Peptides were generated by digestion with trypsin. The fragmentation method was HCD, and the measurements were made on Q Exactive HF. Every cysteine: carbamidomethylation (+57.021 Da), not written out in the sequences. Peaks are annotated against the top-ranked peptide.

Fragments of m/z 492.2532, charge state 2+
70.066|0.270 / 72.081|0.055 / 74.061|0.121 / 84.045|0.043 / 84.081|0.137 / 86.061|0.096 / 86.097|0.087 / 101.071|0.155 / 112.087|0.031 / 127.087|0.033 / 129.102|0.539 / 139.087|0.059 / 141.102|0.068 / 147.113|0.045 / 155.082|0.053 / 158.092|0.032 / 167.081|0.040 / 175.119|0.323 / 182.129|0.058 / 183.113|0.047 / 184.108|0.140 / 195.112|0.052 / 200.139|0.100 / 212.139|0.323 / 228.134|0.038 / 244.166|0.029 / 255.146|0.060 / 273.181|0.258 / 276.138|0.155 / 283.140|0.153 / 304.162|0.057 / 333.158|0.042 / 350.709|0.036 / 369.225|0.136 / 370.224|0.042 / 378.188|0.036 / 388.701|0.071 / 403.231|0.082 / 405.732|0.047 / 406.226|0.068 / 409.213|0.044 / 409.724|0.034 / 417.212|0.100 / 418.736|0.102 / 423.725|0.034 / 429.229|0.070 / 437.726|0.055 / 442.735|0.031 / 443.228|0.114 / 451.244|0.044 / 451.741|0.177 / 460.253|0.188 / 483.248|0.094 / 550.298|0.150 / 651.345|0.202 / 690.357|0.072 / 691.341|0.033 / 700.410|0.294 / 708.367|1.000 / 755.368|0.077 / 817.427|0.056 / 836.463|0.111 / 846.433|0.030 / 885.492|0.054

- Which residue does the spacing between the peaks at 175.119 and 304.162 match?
  Observed 129.043, residue mass 129.043, matched to glutamate (E).

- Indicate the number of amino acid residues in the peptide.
  Number of residues: 8.

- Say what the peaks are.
  175.119 (y(1)+) | 304.162 (y(2)+) | 403.231 (y(3)+) | 550.298 (y(4)+) | 651.345 (y(5)+) | 708.367 (y(6)+) | 836.463 (y(7)+) | 418.736 (y(7)++) | 276.138 (b(2)+) | 333.158 (b(3)+) | 158.092 (y(1)-NH3+) | 690.357 (y(6)-H2O+) | 691.341 (y(6)-NH3+) | 212.139 (b(2)-CH4SO+) | 460.253 (precursor-CH4SO++) | 483.248 (precursor-H2O++) | 72.081 (immonium V) | 74.061 (immonium T) | 84.045 (immonium E-H2O) | 84.081 (immonium K-NH3) | 112.087 (immonium R-NH3)

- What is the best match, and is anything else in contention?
  M[+15.9949]KGTFVER (confidence 0.99)

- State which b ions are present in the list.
  b2 and b3.